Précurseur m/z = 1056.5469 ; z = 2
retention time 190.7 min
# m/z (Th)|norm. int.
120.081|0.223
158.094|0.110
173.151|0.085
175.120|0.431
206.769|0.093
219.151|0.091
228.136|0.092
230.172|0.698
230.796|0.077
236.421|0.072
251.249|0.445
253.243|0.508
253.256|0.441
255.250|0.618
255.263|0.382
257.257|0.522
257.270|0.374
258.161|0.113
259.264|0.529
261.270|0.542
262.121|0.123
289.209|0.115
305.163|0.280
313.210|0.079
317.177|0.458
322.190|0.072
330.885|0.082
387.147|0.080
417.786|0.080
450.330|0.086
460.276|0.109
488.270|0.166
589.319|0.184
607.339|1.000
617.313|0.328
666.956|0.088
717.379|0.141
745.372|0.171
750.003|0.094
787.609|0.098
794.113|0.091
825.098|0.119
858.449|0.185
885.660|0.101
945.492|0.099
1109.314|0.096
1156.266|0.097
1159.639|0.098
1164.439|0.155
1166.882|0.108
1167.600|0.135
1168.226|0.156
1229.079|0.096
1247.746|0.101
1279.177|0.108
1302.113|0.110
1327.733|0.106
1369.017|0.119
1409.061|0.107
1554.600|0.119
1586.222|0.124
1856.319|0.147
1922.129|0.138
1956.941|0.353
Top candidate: [+229.1629]-SGNEQLSFNLADWVFR (99%)
Mods: a TMT 6/10/11-plex tag on the N-terminus
Elemental formula: C93[13C]4H143N24[15N]O28
Monoisotopic mass: 2111.0639 Da
Mass error: +7.3 ppm
Explained intensity: 33%
Bonds covered: 8 of 15
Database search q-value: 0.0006
Neutral mass: 2111.079 Da
Matched peaks:
607.34  y4
230.17  intact tag
175.12  y1
617.31  b4
305.16  y2-NH3
120.08  immonium F
858.45  b6
589.32  a4
745.37  b5
488.27  b3
717.38  a5
1167.60  y9
289.21  a1
158.09  y1-NH3
460.28  a3
945.49  b7
322.19  y2

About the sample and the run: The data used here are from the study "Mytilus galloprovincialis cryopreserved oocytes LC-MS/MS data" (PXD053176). The origin of the sample is Mytilus galloprovincialis. The sample: material: oocytes; multiplexed conditions: seawater control, DMSO 1.5 M, ethylene glycol 1.5 M, each cryoprotectant with flash freezing or monitored slow freezing; fraction: 8. The digest was prepared with trypsin. For these measurements the instrument was LTQ Orbitrap Elite.